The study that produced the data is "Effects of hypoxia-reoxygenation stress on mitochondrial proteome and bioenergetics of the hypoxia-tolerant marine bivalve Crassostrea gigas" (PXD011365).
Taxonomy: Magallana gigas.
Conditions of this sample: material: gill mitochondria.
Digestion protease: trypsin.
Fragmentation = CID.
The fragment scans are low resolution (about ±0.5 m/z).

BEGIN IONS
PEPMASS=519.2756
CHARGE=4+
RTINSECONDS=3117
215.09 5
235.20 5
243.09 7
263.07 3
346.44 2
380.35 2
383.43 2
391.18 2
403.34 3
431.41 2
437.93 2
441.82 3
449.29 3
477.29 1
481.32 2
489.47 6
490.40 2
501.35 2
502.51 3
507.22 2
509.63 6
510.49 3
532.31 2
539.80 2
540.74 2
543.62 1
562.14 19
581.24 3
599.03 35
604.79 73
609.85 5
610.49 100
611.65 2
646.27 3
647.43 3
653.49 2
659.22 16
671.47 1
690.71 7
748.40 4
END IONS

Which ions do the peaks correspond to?
m/z 403.34: y3 +VER
m/z 646.27: y5 +DK
m/z 380.35: y6²⁺ +L
m/z 562.14: y14³⁺
m/z 604.79: y15³⁺ +Q
m/z 659.22: y16³⁺ +Y
m/z 263.07: b2 +VY
m/z 235.20: a2

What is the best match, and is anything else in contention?
VYQLENIKPDDLDKVER, 98%

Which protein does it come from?
Docking protein 1 (CGI_10014378, K1Q7H3), residues 60 to 76; number of other genes with the same peptide: 2.